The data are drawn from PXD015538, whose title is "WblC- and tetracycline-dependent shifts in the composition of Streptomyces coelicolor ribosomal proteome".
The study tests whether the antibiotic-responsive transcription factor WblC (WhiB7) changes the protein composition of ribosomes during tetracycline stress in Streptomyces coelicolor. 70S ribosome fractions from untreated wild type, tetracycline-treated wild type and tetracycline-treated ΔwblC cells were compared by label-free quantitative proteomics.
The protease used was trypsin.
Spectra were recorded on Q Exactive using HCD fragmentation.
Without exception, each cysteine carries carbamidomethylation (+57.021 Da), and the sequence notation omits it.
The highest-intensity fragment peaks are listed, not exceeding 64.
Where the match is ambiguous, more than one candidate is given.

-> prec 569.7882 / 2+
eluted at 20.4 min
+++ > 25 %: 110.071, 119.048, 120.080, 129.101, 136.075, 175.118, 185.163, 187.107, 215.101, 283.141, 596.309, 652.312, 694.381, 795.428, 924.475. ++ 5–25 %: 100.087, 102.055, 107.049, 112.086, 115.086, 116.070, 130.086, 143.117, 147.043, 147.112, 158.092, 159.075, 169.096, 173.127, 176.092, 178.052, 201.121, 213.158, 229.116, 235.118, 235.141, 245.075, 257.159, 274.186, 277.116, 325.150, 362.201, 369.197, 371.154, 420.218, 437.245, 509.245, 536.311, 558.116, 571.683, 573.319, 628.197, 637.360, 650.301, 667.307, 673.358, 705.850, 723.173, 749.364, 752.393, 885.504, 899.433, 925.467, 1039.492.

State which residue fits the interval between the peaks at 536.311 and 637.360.
The separation is 101.049, consistent with threonine (T) at residue mass 101.048.

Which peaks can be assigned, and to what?
  175.12 y1 +R
  274.19 y2 +V
  437.25 y3 +Y
  536.31 y4 +V
  637.36 y5 +T
  694.38 y6 +G
  795.43 y7 +T
  924.48 y8 +E
  1039.49 y9 +D
  215.10 b2 +VD
  158.09 y1-NH3
  257.16 y2-NH3
  420.22 y3-NH3
  187.11 a2
  362.20 internal VYV
  102.06 immonium E
  112.09 immonium R-NH3
  136.08 immonium Y

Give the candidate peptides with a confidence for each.
VDETGTVYVR
Match probability: 99%
Other contenders: -

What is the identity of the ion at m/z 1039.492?
The signal at m/z 1039.492 is annotated y9: the last 9 residues (DETGTVYVR), charge 1+.

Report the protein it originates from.
DUF349 domain-containing protein (SCO1511, Q8CK26), residues 9 to 18.

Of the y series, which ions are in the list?
y1, y2, y3, y4, y5, y6, y7, y8 and y9.